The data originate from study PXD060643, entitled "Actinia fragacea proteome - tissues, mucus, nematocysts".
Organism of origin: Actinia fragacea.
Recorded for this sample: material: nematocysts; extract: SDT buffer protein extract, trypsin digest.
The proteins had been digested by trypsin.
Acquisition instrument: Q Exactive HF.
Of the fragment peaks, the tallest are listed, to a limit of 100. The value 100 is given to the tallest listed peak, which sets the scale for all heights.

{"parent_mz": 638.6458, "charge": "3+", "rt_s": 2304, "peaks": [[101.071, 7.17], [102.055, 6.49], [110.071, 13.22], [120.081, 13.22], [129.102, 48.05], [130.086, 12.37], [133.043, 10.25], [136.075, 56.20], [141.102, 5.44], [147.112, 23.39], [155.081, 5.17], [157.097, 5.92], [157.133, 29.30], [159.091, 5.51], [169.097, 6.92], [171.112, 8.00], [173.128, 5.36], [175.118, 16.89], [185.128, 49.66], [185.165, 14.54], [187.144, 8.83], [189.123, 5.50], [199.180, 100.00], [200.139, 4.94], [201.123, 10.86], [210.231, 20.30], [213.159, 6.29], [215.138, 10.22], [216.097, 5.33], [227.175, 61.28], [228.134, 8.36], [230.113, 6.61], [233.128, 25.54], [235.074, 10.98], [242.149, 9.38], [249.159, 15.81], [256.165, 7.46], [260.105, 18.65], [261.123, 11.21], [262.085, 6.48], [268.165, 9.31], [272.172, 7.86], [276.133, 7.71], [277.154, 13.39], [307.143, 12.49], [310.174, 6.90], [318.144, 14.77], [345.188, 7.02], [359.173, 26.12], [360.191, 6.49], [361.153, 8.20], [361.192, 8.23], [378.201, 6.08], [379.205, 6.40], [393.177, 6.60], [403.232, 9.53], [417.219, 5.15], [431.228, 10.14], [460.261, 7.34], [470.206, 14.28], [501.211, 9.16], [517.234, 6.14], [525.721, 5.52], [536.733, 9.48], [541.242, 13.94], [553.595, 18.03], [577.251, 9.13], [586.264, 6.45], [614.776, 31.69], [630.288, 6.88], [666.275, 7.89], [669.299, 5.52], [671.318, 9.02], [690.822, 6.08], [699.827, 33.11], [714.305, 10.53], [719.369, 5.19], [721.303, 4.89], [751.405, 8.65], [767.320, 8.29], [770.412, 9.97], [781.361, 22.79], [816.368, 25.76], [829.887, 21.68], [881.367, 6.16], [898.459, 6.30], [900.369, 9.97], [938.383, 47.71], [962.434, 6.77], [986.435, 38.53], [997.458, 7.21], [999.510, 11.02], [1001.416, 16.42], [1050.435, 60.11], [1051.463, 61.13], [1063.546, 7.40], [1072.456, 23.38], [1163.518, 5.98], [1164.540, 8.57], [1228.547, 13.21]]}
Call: ALAPYGIGVATGEHC[+57.0215]QNR (0.99)
Calculated monoisotopic mass: 1912.9214 Da
Matched intensity: 32%
Bonds covered: 14 of 17
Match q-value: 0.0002
Protein match: Mitochondrial enolase superfamily member 1 (LOC116297186, A0A6P8HXY0)
Residues: 290-307
Observed mass: 1912.916 Da
Order taken from the database: A1-L2, G12-E13, Q16-N17
What each peak is: [(101.071, "imm(Q)"), (102.055, "imm(E)"), (110.071, "imm(H)"), (133.043, "imm(C(cam))"), (136.075, "imm(Y)"), (157.133, "a2"), (175.118, "y1"), (185.128, "b2"), (228.134, "int GIG"), (230.113, "int ATG"), (256.165, "b3"), (318.144, "int PYG"), (417.219, "y3"), (431.228, "int PYGI"), (501.211, "y8++"), (536.733, "y9++"), (553.595, "y15+++"), (577.251, "y4"), (586.264, "y10++"), (614.776, "y11++"), (671.318, "y12++"), (690.822, "y13-H2O++"), (699.827, "y13++"), (714.305, "y5"), (781.361, "y14++"), (829.887, "y15++"), (900.369, "y7"), (1001.416, "y8"), (1072.456, "y9"), (1228.547, "y11")]
Likely also present: IISM[+15.9949]FQAYC[+57.0215]K (2+), giving y1 147.112, b2 227.175, y2 307.143, y3 470.206, y4 541.242, y5 669.299, y6 816.368, y8 1050.435, y9 1163.518